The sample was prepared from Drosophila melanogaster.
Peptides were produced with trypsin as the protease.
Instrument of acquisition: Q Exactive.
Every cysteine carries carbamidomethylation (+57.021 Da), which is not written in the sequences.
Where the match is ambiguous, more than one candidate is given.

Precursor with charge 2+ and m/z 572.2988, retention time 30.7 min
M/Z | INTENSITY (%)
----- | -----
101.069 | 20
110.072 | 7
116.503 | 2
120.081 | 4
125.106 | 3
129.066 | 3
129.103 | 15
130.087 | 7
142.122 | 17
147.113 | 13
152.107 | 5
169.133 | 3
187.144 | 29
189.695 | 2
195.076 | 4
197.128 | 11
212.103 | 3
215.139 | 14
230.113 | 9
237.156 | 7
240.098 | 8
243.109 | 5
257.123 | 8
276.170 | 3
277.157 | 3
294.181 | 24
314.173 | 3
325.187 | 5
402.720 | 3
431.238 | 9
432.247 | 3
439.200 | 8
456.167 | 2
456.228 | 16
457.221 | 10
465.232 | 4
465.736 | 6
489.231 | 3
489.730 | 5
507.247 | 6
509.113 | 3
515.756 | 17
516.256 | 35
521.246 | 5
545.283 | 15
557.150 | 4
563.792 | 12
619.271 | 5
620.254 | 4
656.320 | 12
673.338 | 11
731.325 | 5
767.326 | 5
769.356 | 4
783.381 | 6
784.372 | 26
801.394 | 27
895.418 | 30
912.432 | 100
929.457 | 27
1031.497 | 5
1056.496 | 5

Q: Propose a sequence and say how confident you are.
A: LTQQQNHFK, near certain

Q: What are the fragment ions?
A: 110.072 is imm H, 120.081 is imm F, 129.103 is y(1)-H2O, 130.087 is y(1)-NH3, 147.113 is y(1), 187.144 is a(2), 197.128 is b(2)-H2O, 212.103 is int(TQ-H2O), 215.139 is b(2), 230.113 is int(TQ), 243.109 is int(QN), 257.123 is int(QQ), 276.170 is y(2)-H2O, 277.157 is y(2)-NH3, 294.181 is y(2), 325.187 is b(3)-H2O, 431.238 is y(3), 465.232 is y(7)²⁺, 507.247 is y(8)-NH3²⁺, 515.756 is y(8)²⁺, 545.283 is y(4), 563.792 is p-NH3²⁺, 656.320 is y(5)-NH3, 673.338 is y(5), 784.372 is y(6)-NH3, 801.394 is y(6), 912.432 is y(7)-NH3, 929.457 is y(7)

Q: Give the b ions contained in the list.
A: b2.

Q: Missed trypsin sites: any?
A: Missed sites: 0.

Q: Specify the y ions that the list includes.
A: y1, y2, y3, y4, y5, y6, y7 and y8.

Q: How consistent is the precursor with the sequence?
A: m/z (calc) = 572.2989; error = -0.2 ppm.